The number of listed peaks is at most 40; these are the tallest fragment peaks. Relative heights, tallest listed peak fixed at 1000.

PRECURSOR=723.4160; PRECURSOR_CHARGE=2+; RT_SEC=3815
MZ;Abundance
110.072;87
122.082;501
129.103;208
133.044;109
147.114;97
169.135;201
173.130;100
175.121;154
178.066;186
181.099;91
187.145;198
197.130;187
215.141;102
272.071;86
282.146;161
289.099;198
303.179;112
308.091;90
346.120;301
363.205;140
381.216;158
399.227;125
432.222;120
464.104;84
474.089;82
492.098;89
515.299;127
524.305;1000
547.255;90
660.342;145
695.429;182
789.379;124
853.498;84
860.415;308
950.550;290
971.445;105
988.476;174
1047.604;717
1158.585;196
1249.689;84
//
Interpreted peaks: 169.135 -> a(2) | 175.121 -> y(1) | 197.130 -> b(2) | 381.216 -> b(4)-18 | 399.227 -> b(4) | 515.299 -> y(11)-18^2 | 524.305 -> y(11)^2 | 695.429 -> y(7) | 853.498 -> y(9) | 950.550 -> y(10) | 1047.604 -> y(11) | 1249.689 -> y(13)
Interpretation: VPTTPPGTPVGAVPR
Match probability: 90%
Close rivals: -
Modifications: none | Chemical formula: C65H108N18O19 | Mass error: +9.4 ppm | Matched intensity: 44% | Bond coverage: 6 of 14 | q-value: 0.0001 | Source protein: Smoothelin domain-containing protein (IscW_ISCW014890, B7QHI5) | Species: Ixodes scapularis
Looks chimeric with: C[Carbamidomethyl]QGLQAELDEQR, charge 2, m/z 723.84; its peaks: 289.099 -> b(2) | 303.179 -> y(2) | 346.120 -> b(3) | 432.222 -> y(3) | 547.255 -> y(4) | 660.342 -> y(5) | 789.379 -> y(6) | 860.415 -> y(7) | 988.476 -> y(8) | 1158.585 -> y(10)

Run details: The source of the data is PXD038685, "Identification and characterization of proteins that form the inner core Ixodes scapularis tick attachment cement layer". The study's record names Ixodes scapularis and Oryctolagus cuniculus. Sample details: extract: urea protein extract, trypsin digest. The digest was prepared with trypsin. The instrument was Q Exactive HF.